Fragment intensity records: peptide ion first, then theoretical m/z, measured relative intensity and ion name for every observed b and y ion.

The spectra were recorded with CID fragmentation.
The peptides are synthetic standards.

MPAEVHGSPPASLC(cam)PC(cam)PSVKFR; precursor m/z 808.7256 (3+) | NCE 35
990.519 = 1000 "y8"; 948.964 = 580 "y17++"; 880.435 = 410 "y16++"; 733.436 = 390 "y6"; 495.763 = 210 "y8++"; 1150.550 = 190 "y9"; 665.308 = 160 "b6"; 575.778 = 150 "y9++"; 1063.020 = 150 "y19++"; 637.814 = 140 "b13++";
717.829 = 130 "b14++"; 759.881 = 120 "y13++"; 851.924 = 120 "y15++"; 1274.620 = 120 "b13"; 998.498 = 110 "y18++"; 1434.650 = 110 "b14"; 581.271 = 100 "b12++"; 766.355 = 100 "b15++"; 1147.064 = 100 "y21++"; 893.466 = 90 "y7";
1098.538 = 90 "y20++"; 722.329 = 80 "b7"; 675.836 = 70 "y11++"; 1125.529 = 70 "b21++"; 367.221 = 60 "y6++"; 528.249 = 60 "b5"; 632.320 = 60 "y10++"; 1074.504 = 60 "b11"; 636.383 = 50 "y5"; 846.371 = 50 "b16++";
1161.536 = 50 "b12"; 537.755 = 40 "b11++"; 711.355 = 40 "y12++"; 429.180 = 30 "b4"; 453.711 = 30 "b9++"; 549.351 = 30 "y4"; 894.897 = 30 "b17++"; 938.413 = 30 "b18++"; 1003.467 = 30 "b10"; 300.138 = 20 "b3";
447.237 = 20 "y7++"; 450.282 = 20 "y3"; 502.237 = 20 "b10++"; 906.414 = 20 "b9"; 1051.995 = 20 "b20++"; 1263.634 = 20 "y10"; 322.187 = 10 "y2"; 1350.666 = 10 "y11"; 1421.703 = 10 "y12"

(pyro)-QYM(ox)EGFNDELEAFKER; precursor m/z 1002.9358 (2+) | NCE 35
1021.531 = 1000 "y8"; 650.362 = 840 "y5"; 1250.601 = 770 "y10"; 779.405 = 630 "y6"; 608.202 = 570 "b5"; 892.489 = 570 "y7"; 727.849 = 540 "y12++"; 1136.558 = 520 "y9"; 422.138 = 430 "b3"; 579.325 = 410 "y4";
432.257 = 280 "y3"; 1454.691 = 270 "y12"; 792.370 = 250 "y13++"; 755.271 = 200 "b6"; 984.340 = 190 "b8"; 1397.670 = 170 "y11"; 1113.383 = 140 "b9"; 551.181 = 120 "b4"; 865.888 = 120 "y14++"; 699.338 = 90 "y11++";
304.162 = 80 "y2"; 1583.734 = 70 "y13"; 1830.753 = 70 "b15"; 625.804 = 60 "y10++"; 869.313 = 50 "b7"; 1226.467 = 50 "b10"; 851.359 = 30 "b14++"; 1355.510 = 30 "b11"; 511.269 = 20 "y8++"; 1426.547 = 20 "b12";
568.783 = 10 "y9++"

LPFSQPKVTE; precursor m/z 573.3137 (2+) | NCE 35
516.772 = 1000 "y9++"; 935.483 = 270 "y8"; 788.415 = 260 "y7"; 897.519 = 190 "b8"; 249.108 = 150 "y2"; 499.787 = 140 "b9++"; 445.245 = 100 "b4"; 358.213 = 90 "b3"; 798.451 = 90 "b7"; 211.144 = 80 "b2";
468.245 = 80 "y8++"; 998.567 = 70 "b9"; 399.729 = 50 "b7++"; 476.271 = 50 "y4"; 701.383 = 50 "y6"; 1032.536 = 50 "y9"; 449.263 = 40 "b8++"; 348.177 = 30 "y3"; 670.356 = 20 "b6"; 394.711 = 10 "y7++"